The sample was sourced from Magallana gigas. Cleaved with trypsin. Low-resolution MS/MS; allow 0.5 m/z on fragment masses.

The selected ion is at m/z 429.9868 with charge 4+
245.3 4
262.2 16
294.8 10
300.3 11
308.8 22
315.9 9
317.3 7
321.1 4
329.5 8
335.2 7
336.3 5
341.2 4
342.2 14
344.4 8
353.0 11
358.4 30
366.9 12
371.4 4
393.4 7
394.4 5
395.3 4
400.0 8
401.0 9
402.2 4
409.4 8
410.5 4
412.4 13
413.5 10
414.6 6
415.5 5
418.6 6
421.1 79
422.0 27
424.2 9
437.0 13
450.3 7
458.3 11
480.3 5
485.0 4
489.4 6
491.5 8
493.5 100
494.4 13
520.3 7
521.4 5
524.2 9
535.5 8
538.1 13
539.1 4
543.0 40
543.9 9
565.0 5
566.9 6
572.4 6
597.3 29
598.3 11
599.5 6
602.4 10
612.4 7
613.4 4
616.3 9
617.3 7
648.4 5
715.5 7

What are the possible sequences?
GLHNPNVLSHQVFVR
Match probability: 0.99

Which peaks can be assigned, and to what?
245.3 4 ?
262.2 16 ?
294.8 10 ?
300.3 11 ?
308.8 22 ?
315.9 9 ?
317.3 7 ?
321.1 4 ?
329.5 8 y8+++
335.2 7 ?
336.3 5 ?
341.2 4 ?
342.2 14 ?
344.4 8 ?
353.0 11 ?
358.4 30 ?
366.9 12 b7++
371.4 4 ?
393.4 7 ?
394.4 5 ?
395.3 4 ?
400.0 8 ?
401.0 9 ?
402.2 4 ?
409.4 8 ?
410.5 4 ?
412.4 13 ?
413.5 10 ?
414.6 6 ?
415.5 5 ?
418.6 6 ?
421.1 79 y3
422.0 27 y3 iso1
424.2 9 ?
437.0 13 y7++
450.3 7 ?
458.3 11 ?
480.3 5 ?
485.0 4 ?
489.4 6 ?
491.5 8 ?
493.5 100 y8++
494.4 13 ?
520.3 7 y4
521.4 5 ?
524.2 9 ?
535.5 8 ?
538.1 13 ?
539.1 4 ?
543.0 40 y9++
543.9 9 ?
565.0 5 ?
566.9 6 ?
572.4 6 ?
597.3 29 ?
598.3 11 ?
599.5 6 ?
602.4 10 ?
612.4 7 ?
613.4 4 ?
616.3 9 b6-NH3
617.3 7 ?
648.4 5 ?
715.5 7 ?

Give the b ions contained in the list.
b7.

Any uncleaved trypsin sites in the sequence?
None.

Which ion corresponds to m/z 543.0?
m/z 543.0 is y9++: the last 9 residues (VLSHQVFVR), charge 2+.